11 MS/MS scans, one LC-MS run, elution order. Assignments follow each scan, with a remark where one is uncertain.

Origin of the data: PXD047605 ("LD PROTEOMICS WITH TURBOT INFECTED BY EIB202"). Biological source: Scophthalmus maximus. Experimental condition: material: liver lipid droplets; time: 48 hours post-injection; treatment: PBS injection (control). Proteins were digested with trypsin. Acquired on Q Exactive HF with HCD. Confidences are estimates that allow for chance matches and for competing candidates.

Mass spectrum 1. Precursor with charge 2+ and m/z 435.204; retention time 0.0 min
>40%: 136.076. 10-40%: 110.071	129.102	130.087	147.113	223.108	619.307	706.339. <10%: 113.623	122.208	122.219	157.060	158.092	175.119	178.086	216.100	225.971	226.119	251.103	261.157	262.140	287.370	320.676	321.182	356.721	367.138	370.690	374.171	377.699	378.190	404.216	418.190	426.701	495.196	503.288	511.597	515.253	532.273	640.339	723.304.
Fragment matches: 136.08 Imm-Y; 706.34 y7; 619.31 y6; 129.10 y1-H2O; 223.11 a2; 147.11 y1; 130.09 y1-NH3; 262.14 y2; 404.22 y4; 251.10 b2; 216.10 SQ internal; 532.27 y5; 723.30 b7; 515.25 y5-NH3; 374.17 SSQA internal
Call: YSSQAADK, 99%

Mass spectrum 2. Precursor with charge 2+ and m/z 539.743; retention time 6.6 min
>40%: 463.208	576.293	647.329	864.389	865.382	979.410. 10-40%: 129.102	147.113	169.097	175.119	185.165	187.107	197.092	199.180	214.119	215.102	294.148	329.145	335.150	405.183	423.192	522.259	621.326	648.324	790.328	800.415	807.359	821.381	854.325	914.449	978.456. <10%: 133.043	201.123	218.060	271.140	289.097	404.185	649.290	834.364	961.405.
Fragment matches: 864.39 y7; 647.33 y5; 979.41 y8; 576.29 y4; 463.21 y3; 215.10 b2; 187.11 a2; 175.12 y1; 335.15 y2; 197.09 b2-H2O; 807.36 y6; 790.33 y6-NH3; 133.04 Imm-C(cam); 404.19 y6(2+); 289.10 QC[Carbamidomethyl] internal; 218.06 GC[Carbamidomethyl] internal
Call: VN[Deamidated]GC[Carbamidomethyl]AIQC[Carbamidomethyl]R, 98%

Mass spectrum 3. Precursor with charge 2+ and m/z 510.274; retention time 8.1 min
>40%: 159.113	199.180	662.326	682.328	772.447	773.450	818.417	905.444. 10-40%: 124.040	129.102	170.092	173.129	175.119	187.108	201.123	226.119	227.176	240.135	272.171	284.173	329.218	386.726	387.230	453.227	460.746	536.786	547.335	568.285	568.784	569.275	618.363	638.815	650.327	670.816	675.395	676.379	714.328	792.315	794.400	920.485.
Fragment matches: 662.33 y6; 818.42 y8; 905.44 y9; 129.10 y1-H2O; 173.13 a2; 201.12 b2; 453.23 y9(2+); 240.14 b3-H2O; 284.17 y2
Call: LSGVGSSFHK at M+1, 75%

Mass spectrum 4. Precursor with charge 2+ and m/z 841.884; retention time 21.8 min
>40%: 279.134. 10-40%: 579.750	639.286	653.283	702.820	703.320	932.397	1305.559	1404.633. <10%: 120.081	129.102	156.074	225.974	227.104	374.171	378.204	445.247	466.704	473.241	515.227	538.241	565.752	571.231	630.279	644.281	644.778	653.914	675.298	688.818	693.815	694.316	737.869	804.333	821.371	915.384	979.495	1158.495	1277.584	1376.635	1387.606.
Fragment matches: 279.13 y2; 1404.63 b12; 653.28 b11(2+); 579.75 b10(2+); 932.40 b8; 1305.56 b11; 703.32 b12(2+) 13C; 702.82 b12(2+); 466.70 b8(2+); 374.17 PEF internal; 804.33 b7; 1376.64 a12; 227.10 PE internal; 644.78 b11-NH3(2+); 378.20 y3; 1158.50 b10; 473.24 PEFV internal; 1387.61 b12-NH3; 644.28 b11-H2O(2+); 675.30 b6; 120.08 Imm-F; 515.23 b9(2+); 693.82 b12-H2O(2+); 538.24 b5; 571.23 b10-NH3(2+)
Call: GQQHSHEQPEFVPY, 99%

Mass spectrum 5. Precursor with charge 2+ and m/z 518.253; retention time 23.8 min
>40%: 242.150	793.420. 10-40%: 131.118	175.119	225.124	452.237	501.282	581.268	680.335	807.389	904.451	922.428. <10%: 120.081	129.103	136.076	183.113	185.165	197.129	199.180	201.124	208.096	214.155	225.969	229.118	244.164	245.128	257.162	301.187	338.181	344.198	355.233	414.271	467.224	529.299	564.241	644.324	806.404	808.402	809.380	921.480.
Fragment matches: 807.39 y7; 136.08 Imm-Y; 201.12 a2; 301.19 y3; 229.12 b2; 644.32 y6; 414.27 y4; 529.30 y5; 244.16 y2; 129.10 y1-H2O
Call: LDYDDIGPK, 99%

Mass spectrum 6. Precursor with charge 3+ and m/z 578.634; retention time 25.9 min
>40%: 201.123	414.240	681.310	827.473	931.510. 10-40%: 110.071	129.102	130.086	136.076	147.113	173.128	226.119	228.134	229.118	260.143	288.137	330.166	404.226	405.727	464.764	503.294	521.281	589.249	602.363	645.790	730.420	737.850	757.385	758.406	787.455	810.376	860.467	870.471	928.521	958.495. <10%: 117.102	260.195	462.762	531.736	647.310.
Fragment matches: 681.31 b11(2+); 147.11 y1; 110.07 Imm-H; 129.10 y1-H2O; 810.38 b6; 645.79 b10(2+); 737.85 b12(2+); 589.25 b9(2+); 130.09 y1-NH3; 787.46 y7; 136.08 Imm-Y; 462.76 y8(2+); 531.74 b8(2+); 260.20 y2; 647.31 b5
Call: YRPETYHN[Deamidated]DIALIK, 99%

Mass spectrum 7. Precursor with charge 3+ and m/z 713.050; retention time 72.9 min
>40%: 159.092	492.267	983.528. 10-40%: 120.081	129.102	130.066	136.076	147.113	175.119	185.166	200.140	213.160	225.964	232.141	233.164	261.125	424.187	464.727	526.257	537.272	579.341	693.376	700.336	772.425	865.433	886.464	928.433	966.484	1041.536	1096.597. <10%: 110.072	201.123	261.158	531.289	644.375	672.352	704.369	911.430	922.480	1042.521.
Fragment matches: 983.53 y8; 492.27 y8(2+); 928.43 b9; 886.46 y7; 175.12 y1; 1041.54 b10; 772.43 y6; 1096.60 y9; 966.48 y8-NH3; 531.29 y4; 644.38 y5
Call: NGTDEVIQALLPNQLENIR, 90%

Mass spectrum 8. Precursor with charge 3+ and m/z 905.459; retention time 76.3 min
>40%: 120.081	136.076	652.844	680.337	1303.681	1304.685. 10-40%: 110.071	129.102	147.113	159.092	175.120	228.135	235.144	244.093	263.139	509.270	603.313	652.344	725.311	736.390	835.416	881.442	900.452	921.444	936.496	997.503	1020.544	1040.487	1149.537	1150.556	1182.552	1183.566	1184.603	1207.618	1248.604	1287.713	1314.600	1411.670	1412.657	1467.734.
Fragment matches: 136.08 Imm-Y; 1304.69 y10 13C; 1303.68 y10; 652.84 y10(2+) 13C; 652.34 y10(2+); 1020.54 y8; 110.07 Imm-H; 1149.54 b11; 159.09 Imm-W; 175.12 y1; 1248.60 b12; 725.31 b7; 1411.67 b13; 228.14 GIG internal
Call: NHMN[Deamidated]GIGPVLDVYPWNNEVYLIR, 65% / N[Deamidated]HMNGIGPVLDVYPWNNEVYLIR, 15%
The doubt is over which residue is modified.

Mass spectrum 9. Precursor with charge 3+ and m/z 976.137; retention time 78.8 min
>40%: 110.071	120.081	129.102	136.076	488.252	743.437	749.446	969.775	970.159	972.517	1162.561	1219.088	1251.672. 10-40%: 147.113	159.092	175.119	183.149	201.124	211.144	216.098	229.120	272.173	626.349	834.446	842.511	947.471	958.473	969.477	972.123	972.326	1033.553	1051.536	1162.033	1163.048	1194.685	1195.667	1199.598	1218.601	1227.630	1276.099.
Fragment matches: 110.07 Imm-H; 136.08 Imm-Y; 749.45 y6; 626.35 y10(2+); 1218.60 y19(2+); 201.12 a2; 175.12 y1; 229.12 b2
Call: LDSSSIYEELMENYPEYLPLHVQR at M+1, 30% / LDSSSIYEELMEN[Deamidated]YPEYLPLHVQR, 30%
The extra dalton could be deamidation or an isotope peak.

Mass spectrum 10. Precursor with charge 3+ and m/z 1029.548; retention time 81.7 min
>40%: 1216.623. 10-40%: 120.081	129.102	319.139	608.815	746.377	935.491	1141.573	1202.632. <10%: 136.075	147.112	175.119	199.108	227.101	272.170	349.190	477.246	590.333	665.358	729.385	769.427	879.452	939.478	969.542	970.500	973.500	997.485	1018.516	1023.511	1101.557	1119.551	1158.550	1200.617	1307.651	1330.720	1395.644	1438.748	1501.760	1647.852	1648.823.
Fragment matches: 1216.62 y11; 608.82 y11(2+); 120.08 Imm-F; 129.10 y1-H2O; 1438.75 b14; 1648.82 y15; 1101.56 y10-H2O; 769.43 b7; 147.11 y1; 973.50 y18(2+); 477.25 y4; 590.33 y5; 1501.76 y14; 1023.51 parent-H2O(3+); 199.11 PT internal; 665.36 y12(2+); 349.19 y3; 1018.52 y9; 227.10 b2-NH3; 969.54 b9; 879.45 b17(2+)
Call: DKPMIALSIGDPTVFGN[Deamidated]LPTDDVVLQAMK, 65% / DKPMIALSIGDPTVFGNLPTDDVVLQAMK at M+1, 25%
The extra dalton could be deamidation or an isotope peak.

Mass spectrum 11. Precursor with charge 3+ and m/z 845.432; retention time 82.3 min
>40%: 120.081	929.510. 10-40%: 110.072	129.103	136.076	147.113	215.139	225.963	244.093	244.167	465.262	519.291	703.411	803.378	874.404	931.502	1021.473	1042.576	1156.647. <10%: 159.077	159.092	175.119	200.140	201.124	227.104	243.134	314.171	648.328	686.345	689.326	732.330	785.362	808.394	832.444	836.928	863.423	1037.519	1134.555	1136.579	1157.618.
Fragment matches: 929.51 y9; 120.08 Imm-F; 465.26 y9(2+); 874.40 b9; 1021.47 b10; 244.17 y2; 215.14 a2; 147.11 y1; 519.29 y5; 244.09 NE internal; 1042.58 y10; 703.41 y7; 129.10 y1-H2O; 1156.65 y11; 832.44 y8; 785.36 b8-H2O; 314.17 b3; 1134.56 b11; 732.33 b7; 227.10 PE internal; 243.13 b2
Call: ELAAEM[Oxidation]AAAFLNENLPEAIFGAPK at M+1, 85% / ELAAEM[Oxidation]AAAFLNEN[Deamidated]LPEAIFGAPK, 10%
The extra dalton could be deamidation or an isotope peak.